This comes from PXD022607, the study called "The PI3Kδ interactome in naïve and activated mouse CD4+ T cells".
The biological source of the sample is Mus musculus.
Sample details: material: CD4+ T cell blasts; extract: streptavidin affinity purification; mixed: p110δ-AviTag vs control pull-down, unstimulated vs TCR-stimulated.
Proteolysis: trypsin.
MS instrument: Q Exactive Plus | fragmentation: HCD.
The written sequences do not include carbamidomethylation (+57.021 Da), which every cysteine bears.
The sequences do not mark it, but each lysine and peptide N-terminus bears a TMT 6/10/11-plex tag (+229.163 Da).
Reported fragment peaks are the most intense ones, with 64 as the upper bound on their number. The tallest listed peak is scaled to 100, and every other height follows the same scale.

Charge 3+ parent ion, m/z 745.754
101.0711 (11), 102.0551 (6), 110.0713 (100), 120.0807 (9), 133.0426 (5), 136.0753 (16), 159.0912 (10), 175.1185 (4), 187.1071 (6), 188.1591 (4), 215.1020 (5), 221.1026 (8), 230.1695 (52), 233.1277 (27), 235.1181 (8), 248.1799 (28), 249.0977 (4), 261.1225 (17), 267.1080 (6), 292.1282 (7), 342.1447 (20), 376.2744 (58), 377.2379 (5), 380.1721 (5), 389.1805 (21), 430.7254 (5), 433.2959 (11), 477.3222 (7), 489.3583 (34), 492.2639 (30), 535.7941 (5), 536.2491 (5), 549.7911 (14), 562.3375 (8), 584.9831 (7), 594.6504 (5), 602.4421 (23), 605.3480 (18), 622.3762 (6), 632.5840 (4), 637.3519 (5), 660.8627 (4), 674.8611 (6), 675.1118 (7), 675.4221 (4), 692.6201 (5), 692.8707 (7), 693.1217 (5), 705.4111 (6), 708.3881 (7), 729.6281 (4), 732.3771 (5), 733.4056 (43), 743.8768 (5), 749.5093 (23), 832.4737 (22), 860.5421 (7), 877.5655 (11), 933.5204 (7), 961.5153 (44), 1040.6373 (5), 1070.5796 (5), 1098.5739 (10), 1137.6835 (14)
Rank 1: FDLQVEHPYQFLLK [very strong]
PTMs: only the fixed ones | Theoretical neutral mass: 2234.2505 Da | Matched intensity: 76% | Bonds covered: 13 of 13 | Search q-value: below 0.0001 | Species: Mus musculus | Neutral mass: 2234.240 Da | Order not fixed by the main ion series: none
Peak labels: imm(H) 110.0713 | y_1 376.2744 | whole tag 230.1695 | b_6 961.5153 | b_4 733.4056 | y_2 489.3583 | b_2 492.2639 | int. PY-CO 233.1277 | y_3 602.4421 | y_4 749.5093 | b_5 832.4737 | int. PYQ 389.1805 | b_3 605.3480 | int. PY 261.1225 | imm(Y) 136.0753 | b_7^2 549.7911 | y_7 1137.6835 | y_5 877.5655 | imm(Q) 101.0711 | b_7 1098.5739 | imm(F) 120.0807 | int. HP 235.1181 | int. YQ 292.1282 | a_6 933.5204 | y_5-NH3 860.5421 | a_4 705.4111 | imm(E) 102.0551 | int. EH 267.1080 | y_6 1040.6373 | b_1 377.2379 | b_10^2 743.8768 | int. PYQF 536.2491 | a_7 1070.5796 | int. EH-H2O 249.0977